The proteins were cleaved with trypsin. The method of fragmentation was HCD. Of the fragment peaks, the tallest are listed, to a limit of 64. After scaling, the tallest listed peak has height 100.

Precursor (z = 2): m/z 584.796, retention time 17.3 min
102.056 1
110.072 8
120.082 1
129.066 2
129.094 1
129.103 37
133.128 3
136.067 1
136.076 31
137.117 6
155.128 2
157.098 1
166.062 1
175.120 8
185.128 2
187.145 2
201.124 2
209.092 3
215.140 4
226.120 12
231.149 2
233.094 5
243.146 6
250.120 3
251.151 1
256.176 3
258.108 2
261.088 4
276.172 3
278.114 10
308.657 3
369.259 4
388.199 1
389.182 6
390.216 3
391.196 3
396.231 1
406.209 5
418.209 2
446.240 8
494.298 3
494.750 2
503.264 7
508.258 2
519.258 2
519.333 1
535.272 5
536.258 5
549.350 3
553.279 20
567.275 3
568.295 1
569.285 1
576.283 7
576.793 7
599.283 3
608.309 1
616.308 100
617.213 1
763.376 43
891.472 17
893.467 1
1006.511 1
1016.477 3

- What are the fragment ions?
  175.120 [y1 +R], 391.196 [y3 +SE], 519.258 [y4 +Q], 616.308 [y5 +P], 308.657 [y5^2], 763.376 [y6 +F], 891.472 [y7 +K], 446.240 [y7^2], 503.264 [y8^2 +N], 278.114 [b2 +YN], 406.209 [b3 +K], 553.279 [b4 +F], 599.283 [y5-NH3], 494.750 [y8-NH3^2], 261.088 [b2-NH3], 388.199 [b3-H2O], 389.182 [b3-NH3], 535.272 [b4-H2O], 536.258 [b4-NH3], 250.120 [a2], 576.283 [prec-NH3^2], 226.120 [int(PQ)], 243.146 [int(NK)], 276.172 [int(KF)], 390.216 [int(NKF)], 102.056 [imm(E)], 120.082 [imm(F)], 136.076 [imm(Y)]

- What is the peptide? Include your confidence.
  YNKFPQSER
Probability: 99%

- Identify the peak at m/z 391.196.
  The m/z 391.196 peak is y3, meaning the last 3 residues (SER), charge 1+.